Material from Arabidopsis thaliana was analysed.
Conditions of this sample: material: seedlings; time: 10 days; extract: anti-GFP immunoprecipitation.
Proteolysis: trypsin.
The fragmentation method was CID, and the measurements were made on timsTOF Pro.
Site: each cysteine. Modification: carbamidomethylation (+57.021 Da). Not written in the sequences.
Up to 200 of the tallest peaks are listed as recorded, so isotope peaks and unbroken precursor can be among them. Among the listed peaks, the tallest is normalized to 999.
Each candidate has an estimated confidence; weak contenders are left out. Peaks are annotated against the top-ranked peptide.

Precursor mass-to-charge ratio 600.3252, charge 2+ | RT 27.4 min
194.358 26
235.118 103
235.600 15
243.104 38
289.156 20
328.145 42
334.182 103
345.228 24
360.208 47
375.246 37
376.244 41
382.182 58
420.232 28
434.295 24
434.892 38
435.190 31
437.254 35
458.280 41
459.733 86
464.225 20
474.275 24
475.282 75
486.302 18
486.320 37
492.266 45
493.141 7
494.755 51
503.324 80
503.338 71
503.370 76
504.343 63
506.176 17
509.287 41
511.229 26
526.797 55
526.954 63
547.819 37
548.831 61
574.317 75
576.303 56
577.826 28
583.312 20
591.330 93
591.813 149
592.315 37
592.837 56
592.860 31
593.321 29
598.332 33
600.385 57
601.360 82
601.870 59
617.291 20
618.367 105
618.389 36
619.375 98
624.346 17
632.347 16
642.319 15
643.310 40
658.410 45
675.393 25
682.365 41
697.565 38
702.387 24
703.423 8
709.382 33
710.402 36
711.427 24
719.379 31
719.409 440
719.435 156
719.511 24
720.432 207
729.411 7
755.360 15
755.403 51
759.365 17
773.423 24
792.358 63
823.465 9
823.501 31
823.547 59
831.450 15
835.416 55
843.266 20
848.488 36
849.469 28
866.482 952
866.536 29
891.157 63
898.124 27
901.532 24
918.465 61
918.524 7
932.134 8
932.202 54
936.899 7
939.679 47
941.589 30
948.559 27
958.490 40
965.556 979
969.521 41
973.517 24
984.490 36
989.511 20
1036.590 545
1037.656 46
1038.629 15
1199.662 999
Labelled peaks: 375.246 = y3, 503.324 = y4, 618.367 = y5, 719.409 = y6, 360.208 = y6 2+, 866.482 = y7, 965.556 = y8, 1036.590 = y9, 334.182 = b3, 486.302 = y4-NH3, 702.387 = y6-NH3, 848.488 = y7-H2O, 849.469 = y7-NH3, 474.275 = y8-H2O 2+, 591.330 = parent-H2O 2+, 591.813 = parent-NH3 2+, 1199.662 = parent, 592.315 = parent-NH3 2+ 13C
Ranked matches:
* YAVFTDKSIR	very high, 99%
Modifications: none | Error: +1.0 ppm | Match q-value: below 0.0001 | Order taken from the database: S8-R10